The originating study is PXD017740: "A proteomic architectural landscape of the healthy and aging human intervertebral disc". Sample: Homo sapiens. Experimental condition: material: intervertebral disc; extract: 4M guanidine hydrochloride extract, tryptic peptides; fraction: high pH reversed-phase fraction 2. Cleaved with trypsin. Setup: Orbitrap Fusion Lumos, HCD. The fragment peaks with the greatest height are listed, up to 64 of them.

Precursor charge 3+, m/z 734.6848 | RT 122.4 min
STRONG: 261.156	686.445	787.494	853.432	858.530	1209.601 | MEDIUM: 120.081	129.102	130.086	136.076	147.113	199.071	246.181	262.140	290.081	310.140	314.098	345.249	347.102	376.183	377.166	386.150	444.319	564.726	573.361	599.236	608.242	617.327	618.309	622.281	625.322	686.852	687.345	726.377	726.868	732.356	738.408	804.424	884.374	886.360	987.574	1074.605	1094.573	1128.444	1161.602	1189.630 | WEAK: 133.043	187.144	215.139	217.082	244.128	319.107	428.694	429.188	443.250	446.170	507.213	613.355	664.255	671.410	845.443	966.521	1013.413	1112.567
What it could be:
1. (cam)-C(cam)EVMHGIEDSEATLEVVVK - 0.35
2. C(cam)E(cam)VMHGIEDSEATLEVVVK - 0.30
These differ only in where the modification sits.
Explained peaks for the first candidate: 147.113 [y1+], 246.181 [y2+], 345.249 [y3+], 444.319 [y4+], 573.361 [y5+], 686.445 [y6+], 787.494 [y7+], 858.530 [y8+], 987.574 [y9+], 1074.605 [y10+], 1189.630 [y11+], 347.102 [b2+], 446.170 [b3+], 386.150 [b6++], 884.374 [b7+], 1013.413 [b8+], 507.213 [b8++], 1128.444 [b9+], 564.726 [b9++], 608.242 [b10++], 129.102 [y1-H2O+], 130.086 [y1-NH3+], 804.424 [y15-H2O++], 599.236 [b10-H2O++], 319.107 [a2+], 187.144 [internal TL-CO], 199.071 [internal SE-H2O], 215.139 [internal TL], 217.082 [internal SE], 443.250 [internal TLEV], 133.043 [C(cam) immonium]